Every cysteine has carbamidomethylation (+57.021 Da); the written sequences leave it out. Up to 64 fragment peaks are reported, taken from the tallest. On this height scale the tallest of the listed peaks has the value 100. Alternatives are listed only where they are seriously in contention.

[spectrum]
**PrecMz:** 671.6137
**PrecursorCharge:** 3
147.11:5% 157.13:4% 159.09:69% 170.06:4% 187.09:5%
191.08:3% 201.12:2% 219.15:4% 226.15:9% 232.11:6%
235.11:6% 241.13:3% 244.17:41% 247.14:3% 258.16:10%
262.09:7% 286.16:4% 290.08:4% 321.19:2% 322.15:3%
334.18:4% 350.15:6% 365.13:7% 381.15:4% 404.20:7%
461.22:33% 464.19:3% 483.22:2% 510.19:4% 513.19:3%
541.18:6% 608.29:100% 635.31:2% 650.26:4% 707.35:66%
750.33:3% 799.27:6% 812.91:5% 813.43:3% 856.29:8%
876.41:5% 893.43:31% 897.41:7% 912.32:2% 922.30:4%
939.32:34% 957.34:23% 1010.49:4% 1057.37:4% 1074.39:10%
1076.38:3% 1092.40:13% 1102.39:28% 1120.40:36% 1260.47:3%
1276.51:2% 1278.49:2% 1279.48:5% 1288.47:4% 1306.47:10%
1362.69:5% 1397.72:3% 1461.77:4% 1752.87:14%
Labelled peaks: {"608.29": "y5", "159.09": "immonium W", "707.35": "y6", "244.17": "y2", "1120.40": "b10", "939.32": "b9-H2O", "461.22": "y4", "893.43": "y7", "1102.39": "b10-H2O", "957.34": "b9", "1092.40": "a10", "258.16": "int. WV-CO", "1306.47": "b11", "226.15": "y2-H2O", "856.29": "b8", "262.09": "a2", "365.13": "int. FGC", "404.20": "y3", "799.27": "b7", "541.18": "b5", "350.15": "int. YW", "876.41": "y7-NH3", "147.11": "y1", "290.08": "b2", "219.15": "int. VF-CO", "381.15": "int. EGGH", "1288.47": "b11-H2O", "286.16": "int. WV", "322.15": "int. YW-CO", "247.14": "int. VF", "464.19": "int. VFGC", "513.19": "a5", "1278.49": "a11"}
First choice: CEGGHEEGTYWVFGCPK - almost certain
PTMs: only the fixed ones; Formula: C88H121N23O28S2; Calculated mass: 2011.8193 Da; Precursor error: -0.0 ppm; Intensity explained: 81%; Protein: N.vectensis toxin 5 (A0A5J6KCM0); Residues: 47-63; Observed mass: 2011.819 Da; Stretches of unproven order: C1-E2, G3-H5

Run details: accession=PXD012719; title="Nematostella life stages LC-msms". Sample from Nematostella vectensis. Digestion: trypsin. Acquisition was done on Q Exactive. The peak lists were processed by MaxQuant, which moves fragments of known charge to their 1+ m/z.